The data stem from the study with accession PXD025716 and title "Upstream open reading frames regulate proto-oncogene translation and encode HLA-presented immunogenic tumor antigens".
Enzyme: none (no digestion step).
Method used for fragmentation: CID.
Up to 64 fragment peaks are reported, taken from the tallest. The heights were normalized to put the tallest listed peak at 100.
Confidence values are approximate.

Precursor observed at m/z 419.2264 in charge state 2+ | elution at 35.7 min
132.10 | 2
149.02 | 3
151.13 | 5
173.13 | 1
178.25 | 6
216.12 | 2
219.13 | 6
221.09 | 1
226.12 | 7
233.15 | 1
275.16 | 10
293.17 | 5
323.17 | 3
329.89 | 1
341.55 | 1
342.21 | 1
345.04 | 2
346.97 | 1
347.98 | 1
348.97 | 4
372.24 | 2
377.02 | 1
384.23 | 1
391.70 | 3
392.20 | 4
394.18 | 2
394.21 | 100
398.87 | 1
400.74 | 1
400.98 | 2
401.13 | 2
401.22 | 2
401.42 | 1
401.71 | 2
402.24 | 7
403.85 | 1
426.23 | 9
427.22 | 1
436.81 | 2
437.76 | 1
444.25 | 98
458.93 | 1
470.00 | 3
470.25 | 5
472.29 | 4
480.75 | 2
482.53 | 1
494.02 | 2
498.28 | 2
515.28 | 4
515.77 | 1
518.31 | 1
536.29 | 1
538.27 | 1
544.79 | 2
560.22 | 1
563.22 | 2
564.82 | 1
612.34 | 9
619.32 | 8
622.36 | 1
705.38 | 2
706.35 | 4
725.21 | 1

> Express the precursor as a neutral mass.
Subtract 1.00728 from the m/z and multiply the result by 2: 836.438 Da.

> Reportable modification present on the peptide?
The answer is no.

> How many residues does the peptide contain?
Residues: 9.

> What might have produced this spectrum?
GPAPAPQSL (99%)

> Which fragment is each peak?
394.21 [b5]; 444.25 [y4]; 612.34 [y6]; 426.23 [y4-H2O]; 619.32 [b7]; 226.12 [b3]; 219.13 [y2]; 515.28 [y5]; 706.35 [b8]; 323.17 [b4]; 132.10 [y1]; 427.22 [y4-NH3]

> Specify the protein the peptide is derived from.
Gamma-tubulin complex component 3 (TUBGCP3, Q96CW5), residues 172 to 180.

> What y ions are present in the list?
y1, y2, y4, y5 and y6.

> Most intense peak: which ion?
Peak at m/z 394.21, assigned b5: the first 5 residues (GPAPA), charge 1+.

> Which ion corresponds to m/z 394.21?
m/z 394.21 corresponds to b5, i.e. the first 5 residues (GPAPA), charge 1+.